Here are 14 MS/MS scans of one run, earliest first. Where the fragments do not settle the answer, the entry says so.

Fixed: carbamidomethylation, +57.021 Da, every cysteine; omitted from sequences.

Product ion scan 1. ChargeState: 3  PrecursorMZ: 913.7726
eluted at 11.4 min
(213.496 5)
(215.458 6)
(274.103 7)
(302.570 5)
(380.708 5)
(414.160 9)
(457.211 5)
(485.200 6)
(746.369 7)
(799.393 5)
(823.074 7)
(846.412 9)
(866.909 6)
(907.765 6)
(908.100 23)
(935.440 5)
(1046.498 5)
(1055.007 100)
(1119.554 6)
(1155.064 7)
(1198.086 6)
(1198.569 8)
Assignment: SDAASAKPAAHTGTPTGTQNDATREAGR
Match confidence: 90%
Modifications: none
Backbone bonds with an ion: 7 of 27
Protein match: Ferredoxin oxidoreductase alpha subunit (FRAAL6799, Q0RAW8)
Species: Frankia alni
Neutral mass: 2738.296 Da
Peak assignments: 380.708 = y_7++; 866.909 = y_17++; 935.440 = y_18++; 1055.007 = y_21++; 1198.086 = y_24++; 274.103 = b_3; 799.393 = b_9; 1046.498 = y_21-NH3++; 414.160 = b_5-H2O; 485.200 = b_6-H2O; 907.765 = precursor-H2O+++; 908.100 = precursor-NH3+++

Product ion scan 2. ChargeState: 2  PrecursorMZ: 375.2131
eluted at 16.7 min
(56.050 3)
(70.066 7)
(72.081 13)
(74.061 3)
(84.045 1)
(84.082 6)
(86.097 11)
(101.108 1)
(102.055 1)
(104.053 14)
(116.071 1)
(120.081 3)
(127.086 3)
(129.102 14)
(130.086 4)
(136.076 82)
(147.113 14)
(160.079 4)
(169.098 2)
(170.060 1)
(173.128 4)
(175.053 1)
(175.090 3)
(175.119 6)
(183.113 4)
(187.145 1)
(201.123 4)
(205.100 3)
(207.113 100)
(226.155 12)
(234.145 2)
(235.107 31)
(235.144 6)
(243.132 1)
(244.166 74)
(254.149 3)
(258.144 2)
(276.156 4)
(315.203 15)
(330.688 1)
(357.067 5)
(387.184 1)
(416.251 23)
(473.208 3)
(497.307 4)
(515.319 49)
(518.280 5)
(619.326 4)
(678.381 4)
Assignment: no confident match
Neutral mass: 748.412 Da

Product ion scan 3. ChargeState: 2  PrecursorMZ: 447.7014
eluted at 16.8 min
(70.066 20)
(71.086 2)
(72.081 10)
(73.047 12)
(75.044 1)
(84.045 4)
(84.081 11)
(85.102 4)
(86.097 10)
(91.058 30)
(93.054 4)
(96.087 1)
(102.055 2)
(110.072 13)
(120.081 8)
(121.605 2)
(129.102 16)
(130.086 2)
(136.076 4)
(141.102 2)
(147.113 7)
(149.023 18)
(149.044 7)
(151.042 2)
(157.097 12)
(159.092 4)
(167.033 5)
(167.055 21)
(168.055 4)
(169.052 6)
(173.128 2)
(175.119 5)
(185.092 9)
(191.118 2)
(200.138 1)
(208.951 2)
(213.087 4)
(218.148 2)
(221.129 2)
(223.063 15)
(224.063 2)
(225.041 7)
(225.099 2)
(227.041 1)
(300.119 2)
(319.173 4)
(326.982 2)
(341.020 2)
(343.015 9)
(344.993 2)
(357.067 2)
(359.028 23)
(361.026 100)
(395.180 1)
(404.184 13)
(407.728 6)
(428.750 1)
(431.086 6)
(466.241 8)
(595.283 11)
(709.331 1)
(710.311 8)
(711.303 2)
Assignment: SPDEFSGR
Match confidence: 90%
Modifications: none
Backbone bonds with an ion: 6 of 7
Protein match: Sulfurtransferase (FRAAL0943, Q0RS56)
Species: Frankia alni
Neutral mass: 893.388 Da
Peak assignments: 175.119 = y_1; 319.173 = y_3; 466.241 = y_4; 595.283 = y_5; 710.311 = y_6; 404.184 = y_7++; 185.092 = b_2; 300.119 = b_3; 395.180 = y_7-H2O++; 157.097 = a_2; 70.066 = immonium P; 84.045 = immonium E-H2O; 102.055 = immonium E; 120.081 = immonium F

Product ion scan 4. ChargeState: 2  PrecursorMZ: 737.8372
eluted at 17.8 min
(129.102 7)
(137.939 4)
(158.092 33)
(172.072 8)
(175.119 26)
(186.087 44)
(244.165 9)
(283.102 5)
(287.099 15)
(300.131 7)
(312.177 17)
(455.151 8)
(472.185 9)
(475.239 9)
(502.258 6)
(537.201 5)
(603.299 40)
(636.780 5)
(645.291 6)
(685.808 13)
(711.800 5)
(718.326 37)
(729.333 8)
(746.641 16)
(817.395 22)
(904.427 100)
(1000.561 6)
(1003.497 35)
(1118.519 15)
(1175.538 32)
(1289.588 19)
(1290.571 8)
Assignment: none found
Neutral mass: 1473.660 Da

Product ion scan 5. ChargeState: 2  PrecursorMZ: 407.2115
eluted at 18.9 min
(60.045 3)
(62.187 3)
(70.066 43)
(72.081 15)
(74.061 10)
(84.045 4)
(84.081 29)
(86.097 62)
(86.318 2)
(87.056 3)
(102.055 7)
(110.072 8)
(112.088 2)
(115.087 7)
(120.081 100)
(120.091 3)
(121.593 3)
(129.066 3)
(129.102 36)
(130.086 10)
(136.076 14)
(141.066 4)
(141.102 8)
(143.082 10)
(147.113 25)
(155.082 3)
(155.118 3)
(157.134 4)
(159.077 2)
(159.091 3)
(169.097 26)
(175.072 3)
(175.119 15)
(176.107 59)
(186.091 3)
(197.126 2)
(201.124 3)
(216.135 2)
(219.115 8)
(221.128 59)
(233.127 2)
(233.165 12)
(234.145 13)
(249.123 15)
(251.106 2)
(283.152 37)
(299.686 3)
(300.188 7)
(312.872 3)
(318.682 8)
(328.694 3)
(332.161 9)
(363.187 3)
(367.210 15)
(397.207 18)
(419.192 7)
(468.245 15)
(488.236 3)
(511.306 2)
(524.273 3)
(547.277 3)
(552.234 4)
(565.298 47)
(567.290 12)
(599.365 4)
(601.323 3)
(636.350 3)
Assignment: unassigned
Neutral mass: 812.408 Da

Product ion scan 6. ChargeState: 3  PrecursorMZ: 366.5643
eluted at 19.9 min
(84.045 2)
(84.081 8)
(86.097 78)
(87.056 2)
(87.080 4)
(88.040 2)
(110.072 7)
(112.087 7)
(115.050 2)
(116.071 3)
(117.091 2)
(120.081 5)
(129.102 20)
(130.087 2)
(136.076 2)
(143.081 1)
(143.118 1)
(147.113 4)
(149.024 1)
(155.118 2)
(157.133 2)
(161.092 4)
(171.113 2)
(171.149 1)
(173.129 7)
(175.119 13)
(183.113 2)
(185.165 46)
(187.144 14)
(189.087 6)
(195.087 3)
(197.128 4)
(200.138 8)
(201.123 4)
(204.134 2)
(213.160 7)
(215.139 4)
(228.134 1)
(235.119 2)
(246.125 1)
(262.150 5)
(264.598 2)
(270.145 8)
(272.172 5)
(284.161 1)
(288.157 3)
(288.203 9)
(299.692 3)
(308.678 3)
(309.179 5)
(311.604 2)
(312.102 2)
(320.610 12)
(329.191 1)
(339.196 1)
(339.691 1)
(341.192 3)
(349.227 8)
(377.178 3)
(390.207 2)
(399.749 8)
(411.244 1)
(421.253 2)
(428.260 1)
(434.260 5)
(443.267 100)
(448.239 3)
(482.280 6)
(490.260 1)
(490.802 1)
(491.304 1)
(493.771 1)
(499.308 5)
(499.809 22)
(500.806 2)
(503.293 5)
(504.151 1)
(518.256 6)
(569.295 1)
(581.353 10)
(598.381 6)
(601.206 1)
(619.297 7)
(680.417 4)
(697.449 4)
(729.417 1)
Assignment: none found
Neutral mass: 1096.671 Da

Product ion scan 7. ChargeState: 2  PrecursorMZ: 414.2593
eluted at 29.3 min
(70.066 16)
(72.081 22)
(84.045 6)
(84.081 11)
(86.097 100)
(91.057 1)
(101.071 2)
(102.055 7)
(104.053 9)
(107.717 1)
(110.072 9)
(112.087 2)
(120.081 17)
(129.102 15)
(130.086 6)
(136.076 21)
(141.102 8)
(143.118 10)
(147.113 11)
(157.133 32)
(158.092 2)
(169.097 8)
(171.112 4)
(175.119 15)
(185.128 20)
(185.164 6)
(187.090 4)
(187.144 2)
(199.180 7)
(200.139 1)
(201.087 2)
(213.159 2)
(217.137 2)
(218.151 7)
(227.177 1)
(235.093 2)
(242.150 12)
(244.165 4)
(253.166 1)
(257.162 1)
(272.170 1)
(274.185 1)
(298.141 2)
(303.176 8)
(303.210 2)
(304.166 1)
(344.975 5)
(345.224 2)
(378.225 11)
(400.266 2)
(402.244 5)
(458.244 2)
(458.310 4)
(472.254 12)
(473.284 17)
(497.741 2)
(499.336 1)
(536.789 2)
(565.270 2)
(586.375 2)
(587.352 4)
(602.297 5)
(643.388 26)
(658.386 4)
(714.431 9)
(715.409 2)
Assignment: LAGLAQVR
Match confidence: 98%
Modifications: none
Backbone bonds with an ion: 7 of 7
Protein match: Phytoene synthase (FRAAL1429, Q0RQT6)
Species: Frankia alni
Neutral mass: 826.504 Da
Peak assignments: 175.119 = y_1; 274.185 = y_2; 402.244 = y_3; 473.284 = y_4; 586.375 = y_5; 643.388 = y_6; 714.431 = y_7; 185.128 = b_2; 242.150 = b_3; 158.092 = y_1-NH3; 257.162 = y_2-NH3; 157.133 = a_2; 143.118 = internal-GL-CO; 171.112 = internal-GL; 72.081 = immonium V; 84.045 = immonium Q-NH3; 86.097 = immonium L/I; 101.071 = immonium Q; 112.087 = immonium R-NH3

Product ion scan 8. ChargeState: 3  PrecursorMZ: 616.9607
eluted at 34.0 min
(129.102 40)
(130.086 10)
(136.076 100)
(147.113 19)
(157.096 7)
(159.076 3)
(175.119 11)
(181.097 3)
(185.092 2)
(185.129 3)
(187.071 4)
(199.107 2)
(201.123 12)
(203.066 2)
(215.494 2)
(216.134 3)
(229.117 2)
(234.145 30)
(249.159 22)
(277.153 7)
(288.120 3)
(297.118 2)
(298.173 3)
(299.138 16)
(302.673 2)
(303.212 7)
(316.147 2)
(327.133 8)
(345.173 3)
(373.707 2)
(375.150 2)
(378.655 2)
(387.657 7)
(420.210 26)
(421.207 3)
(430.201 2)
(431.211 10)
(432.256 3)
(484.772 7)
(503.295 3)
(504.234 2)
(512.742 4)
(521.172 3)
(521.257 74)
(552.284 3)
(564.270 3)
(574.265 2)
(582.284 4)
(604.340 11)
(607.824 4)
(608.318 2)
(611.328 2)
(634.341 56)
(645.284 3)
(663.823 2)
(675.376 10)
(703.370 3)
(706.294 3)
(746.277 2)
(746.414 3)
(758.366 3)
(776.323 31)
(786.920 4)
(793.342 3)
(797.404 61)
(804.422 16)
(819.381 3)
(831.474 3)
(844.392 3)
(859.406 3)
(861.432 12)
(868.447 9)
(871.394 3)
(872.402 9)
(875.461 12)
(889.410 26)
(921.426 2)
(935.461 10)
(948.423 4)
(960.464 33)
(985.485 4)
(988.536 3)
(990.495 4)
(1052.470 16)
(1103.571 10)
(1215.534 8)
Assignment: not identified
Neutral mass: 1847.860 Da

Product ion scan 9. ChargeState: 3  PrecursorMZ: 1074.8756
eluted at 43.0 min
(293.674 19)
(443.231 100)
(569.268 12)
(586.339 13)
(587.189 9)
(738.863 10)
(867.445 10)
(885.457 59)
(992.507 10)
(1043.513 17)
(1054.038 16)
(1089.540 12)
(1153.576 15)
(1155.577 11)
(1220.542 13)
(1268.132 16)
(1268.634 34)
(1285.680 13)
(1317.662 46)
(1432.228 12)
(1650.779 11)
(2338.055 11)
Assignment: no confident match
Neutral mass: 3221.605 Da

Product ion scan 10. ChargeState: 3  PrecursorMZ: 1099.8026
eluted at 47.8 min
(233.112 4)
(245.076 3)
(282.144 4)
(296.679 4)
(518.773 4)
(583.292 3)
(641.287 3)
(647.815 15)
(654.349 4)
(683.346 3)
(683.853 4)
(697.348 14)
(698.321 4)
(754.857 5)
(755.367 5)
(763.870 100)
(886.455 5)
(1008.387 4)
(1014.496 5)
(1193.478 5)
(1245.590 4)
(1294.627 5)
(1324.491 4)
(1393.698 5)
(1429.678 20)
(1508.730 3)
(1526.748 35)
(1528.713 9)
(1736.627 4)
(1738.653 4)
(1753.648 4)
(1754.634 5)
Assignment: unidentified
Neutral mass: 3296.386 Da

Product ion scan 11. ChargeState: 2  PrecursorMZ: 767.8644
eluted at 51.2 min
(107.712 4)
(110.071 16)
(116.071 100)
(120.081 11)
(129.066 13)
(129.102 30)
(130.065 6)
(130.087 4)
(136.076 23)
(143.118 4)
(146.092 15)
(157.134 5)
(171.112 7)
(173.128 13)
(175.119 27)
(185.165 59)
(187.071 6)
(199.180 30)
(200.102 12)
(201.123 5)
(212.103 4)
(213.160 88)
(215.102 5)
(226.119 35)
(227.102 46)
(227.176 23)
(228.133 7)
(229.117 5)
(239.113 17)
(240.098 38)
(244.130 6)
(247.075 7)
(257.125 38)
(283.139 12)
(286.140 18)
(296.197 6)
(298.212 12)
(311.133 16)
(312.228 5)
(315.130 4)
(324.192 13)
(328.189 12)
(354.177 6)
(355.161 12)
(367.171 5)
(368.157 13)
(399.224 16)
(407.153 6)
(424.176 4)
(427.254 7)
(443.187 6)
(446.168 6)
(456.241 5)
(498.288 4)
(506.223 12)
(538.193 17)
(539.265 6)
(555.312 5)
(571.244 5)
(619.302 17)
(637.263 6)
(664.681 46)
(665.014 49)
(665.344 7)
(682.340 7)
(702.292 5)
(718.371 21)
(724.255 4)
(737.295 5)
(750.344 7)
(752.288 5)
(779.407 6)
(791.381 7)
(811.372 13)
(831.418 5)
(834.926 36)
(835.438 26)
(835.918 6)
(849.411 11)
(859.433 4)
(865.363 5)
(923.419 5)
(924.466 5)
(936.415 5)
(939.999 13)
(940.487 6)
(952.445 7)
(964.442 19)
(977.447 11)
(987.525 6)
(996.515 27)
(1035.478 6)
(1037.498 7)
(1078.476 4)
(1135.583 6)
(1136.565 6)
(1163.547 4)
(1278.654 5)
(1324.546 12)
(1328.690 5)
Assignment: no confident match
Neutral mass: 1533.714 Da

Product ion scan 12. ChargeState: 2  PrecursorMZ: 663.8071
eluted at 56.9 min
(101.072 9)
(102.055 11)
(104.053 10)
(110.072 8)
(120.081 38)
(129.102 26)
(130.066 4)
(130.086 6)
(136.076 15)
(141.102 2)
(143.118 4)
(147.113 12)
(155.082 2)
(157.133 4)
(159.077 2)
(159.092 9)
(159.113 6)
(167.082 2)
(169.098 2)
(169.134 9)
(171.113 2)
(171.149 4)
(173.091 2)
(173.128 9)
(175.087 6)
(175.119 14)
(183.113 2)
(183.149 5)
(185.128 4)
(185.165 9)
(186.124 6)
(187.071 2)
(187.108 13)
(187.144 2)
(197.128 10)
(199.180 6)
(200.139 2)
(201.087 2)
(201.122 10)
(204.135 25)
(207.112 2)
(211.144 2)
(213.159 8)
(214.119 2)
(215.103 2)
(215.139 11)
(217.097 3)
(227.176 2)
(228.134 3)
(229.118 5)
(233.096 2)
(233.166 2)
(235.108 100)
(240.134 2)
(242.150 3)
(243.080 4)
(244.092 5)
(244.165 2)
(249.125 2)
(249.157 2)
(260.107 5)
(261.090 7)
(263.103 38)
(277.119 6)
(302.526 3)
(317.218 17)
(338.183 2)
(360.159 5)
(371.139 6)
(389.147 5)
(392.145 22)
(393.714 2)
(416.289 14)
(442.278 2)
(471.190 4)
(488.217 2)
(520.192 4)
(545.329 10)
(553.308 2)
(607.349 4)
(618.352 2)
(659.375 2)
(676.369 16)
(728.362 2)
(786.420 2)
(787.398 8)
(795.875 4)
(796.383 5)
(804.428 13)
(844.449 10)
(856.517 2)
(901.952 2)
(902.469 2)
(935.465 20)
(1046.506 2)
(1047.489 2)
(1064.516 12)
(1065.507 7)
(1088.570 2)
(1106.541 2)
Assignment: no peptide assigned
Neutral mass: 1325.600 Da

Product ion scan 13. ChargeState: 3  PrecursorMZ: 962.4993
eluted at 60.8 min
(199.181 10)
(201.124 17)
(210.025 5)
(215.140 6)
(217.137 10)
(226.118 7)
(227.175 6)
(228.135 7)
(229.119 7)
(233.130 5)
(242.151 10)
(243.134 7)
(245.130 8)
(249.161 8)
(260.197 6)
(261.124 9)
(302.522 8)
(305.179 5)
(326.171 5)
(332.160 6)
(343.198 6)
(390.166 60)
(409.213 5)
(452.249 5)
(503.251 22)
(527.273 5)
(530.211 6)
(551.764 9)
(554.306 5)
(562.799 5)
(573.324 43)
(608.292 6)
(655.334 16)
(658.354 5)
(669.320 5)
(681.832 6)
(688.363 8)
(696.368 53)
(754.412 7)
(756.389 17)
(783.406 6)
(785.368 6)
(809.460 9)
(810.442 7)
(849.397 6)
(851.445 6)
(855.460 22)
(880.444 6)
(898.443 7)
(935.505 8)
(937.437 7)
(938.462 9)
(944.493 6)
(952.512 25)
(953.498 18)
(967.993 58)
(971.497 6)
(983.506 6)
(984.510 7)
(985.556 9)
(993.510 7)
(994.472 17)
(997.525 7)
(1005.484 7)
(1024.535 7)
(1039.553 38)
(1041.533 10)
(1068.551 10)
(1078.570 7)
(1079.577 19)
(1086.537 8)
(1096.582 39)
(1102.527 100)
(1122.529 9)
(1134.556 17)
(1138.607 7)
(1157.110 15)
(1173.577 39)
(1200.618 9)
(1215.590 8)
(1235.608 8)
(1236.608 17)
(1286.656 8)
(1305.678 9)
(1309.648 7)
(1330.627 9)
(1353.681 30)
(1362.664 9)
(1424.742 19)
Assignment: no confident match
Neutral mass: 2884.476 Da

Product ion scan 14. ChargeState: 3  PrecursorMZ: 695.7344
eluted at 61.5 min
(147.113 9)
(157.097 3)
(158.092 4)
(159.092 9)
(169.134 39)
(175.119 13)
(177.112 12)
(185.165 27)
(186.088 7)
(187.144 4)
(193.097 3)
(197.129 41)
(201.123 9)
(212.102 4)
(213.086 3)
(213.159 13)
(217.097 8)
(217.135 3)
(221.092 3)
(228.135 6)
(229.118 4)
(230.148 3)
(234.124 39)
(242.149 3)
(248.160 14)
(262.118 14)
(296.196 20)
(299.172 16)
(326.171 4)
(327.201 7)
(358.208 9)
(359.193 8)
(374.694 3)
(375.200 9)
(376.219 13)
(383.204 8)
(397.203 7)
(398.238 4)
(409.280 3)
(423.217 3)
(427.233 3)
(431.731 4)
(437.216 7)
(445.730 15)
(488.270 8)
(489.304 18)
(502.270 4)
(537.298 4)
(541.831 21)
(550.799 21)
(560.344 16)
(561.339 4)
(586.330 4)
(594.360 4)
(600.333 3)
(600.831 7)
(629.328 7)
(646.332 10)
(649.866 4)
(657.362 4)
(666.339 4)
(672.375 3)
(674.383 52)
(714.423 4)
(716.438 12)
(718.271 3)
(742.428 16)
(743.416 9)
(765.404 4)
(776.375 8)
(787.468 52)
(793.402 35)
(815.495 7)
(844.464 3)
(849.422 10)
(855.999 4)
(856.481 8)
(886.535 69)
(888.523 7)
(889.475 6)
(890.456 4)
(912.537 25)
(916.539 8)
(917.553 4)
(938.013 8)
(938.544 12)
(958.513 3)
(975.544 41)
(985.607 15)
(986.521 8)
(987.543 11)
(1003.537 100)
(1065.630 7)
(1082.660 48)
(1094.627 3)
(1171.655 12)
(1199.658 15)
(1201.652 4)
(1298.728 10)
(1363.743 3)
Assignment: no reliable match
Neutral mass: 2084.181 Da

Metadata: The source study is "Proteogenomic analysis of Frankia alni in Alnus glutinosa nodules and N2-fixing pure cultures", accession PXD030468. organism=Frankia alni. Proteogenomic comparison of the nitrogen-fixing actinobacterium Frankia alni in symbiosis (Alnus glutinosa root nodules, 21 days after inoculation) with nitrogen-replete pure cultures grown on propionate and ammonium. Proteins were quantified by spectral counting to find those more or less abundant in nodules. Recorded for this sample: strain: ACN14a. Cleaved with trypsin. Spectra were acquired on Q Exactive HF.